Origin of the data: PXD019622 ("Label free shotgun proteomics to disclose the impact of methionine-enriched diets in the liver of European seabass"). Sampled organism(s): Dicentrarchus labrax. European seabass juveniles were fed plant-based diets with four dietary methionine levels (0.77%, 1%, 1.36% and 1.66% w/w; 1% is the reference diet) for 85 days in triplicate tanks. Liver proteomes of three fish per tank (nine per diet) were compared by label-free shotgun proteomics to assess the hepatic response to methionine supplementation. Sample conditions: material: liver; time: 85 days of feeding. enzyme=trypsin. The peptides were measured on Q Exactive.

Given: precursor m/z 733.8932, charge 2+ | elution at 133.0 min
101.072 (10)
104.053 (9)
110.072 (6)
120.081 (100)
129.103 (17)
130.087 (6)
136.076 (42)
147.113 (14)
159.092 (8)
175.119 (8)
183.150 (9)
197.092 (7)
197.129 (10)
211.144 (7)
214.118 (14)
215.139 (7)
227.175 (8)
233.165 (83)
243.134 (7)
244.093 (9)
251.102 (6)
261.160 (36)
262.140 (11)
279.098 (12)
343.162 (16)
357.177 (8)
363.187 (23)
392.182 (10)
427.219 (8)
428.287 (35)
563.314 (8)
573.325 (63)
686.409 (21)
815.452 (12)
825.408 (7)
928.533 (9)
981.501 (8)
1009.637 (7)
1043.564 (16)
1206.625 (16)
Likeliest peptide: FLYDLELPITDK (prob. 0.99)
Modified residues: none
Chemical formula: C70H107N13O21
Theoretical neutral mass: 1465.7704 Da
Observed mass: 1465.772 Da
Order taken from the database: F1-L2, P8-I9
Identified fragments: 120.081 F immonium; 233.165 a2+; 573.325 y5+; 136.076 Y immonium; 261.160 b2+; 363.187 y3+; 686.409 y6+; 129.103 y1-H2O+; 1206.625 y10+; 1043.564 y9+; 147.113 y1+; 815.452 y7+; 279.098 internal-YD; 262.140 y2+; 392.182 internal-LYD; 197.129 internal-IT-H2O; 183.150 internal-LP-CO; 928.533 y8+; 427.219 internal-PITD; 243.134 internal-LE; 211.144 internal-LP; 215.139 internal-IT; 130.087 y1-NH3+; 251.102 internal-YD-CO